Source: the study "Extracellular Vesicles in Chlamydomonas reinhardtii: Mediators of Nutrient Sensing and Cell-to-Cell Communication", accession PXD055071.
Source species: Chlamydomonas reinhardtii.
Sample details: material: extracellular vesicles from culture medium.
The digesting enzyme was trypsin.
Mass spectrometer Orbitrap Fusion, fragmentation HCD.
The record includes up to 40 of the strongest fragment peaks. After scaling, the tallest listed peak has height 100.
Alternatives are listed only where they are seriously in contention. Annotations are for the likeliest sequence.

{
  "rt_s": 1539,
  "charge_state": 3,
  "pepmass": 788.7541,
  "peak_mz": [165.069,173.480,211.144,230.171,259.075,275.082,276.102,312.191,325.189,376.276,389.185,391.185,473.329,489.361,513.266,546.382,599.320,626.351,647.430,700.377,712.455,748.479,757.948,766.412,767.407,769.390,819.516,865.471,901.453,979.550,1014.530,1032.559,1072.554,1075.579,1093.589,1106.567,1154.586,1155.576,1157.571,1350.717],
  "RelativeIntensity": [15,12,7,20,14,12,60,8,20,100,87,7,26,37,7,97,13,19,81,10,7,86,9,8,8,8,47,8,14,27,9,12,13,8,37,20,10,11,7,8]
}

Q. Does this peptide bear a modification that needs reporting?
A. Yes: oxidation on M1, carbamidomethylation on C14 and a TMT 6/10/11-plex tag on K20.

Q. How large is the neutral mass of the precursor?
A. Using (m/z − 1.00728) × 3, the mass is 2363.240 Da.

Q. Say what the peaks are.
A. int(LP) (211.144) | intact tag (230.171) | b2-NH3 (259.075) | int(NC(cam)) (275.082) | b2 (276.102) | int(PLT) (312.191) | b3-CH4SO (325.189) | y1 (376.276) | b3 (389.185) | y2 (489.361) | int(PLTSN) (513.266) | y3 (546.382) | b5 (599.320) | int(PLTSNL) (626.351) | y4 (647.430) | b6 (700.377) | y5 (748.479) | b7-H2O (769.390) | y6 (819.516) | b8 (901.453) | y7 (979.550) | b9 (1014.530) | y8-H2O (1075.579) | y8 (1093.589) | b11-H2O (1154.586) | b11-NH3 (1155.576) | y11 (1350.717)

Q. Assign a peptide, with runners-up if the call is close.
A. M(ox)QLPLTSNLGTVNC(cam)ATTGIK(tmt), probability 99%

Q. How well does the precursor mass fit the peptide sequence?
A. Expected m/z 788.7537; deviation +0.6 ppm.

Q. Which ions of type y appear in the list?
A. y1, y2, y3, y4, y5, y6, y7, y8 and y11.

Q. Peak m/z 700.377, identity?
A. Ion: b6. m/z: 700.377. Corresponds to the first 6 residues (MQLPLT), charge 1+.

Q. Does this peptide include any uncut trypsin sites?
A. It has none.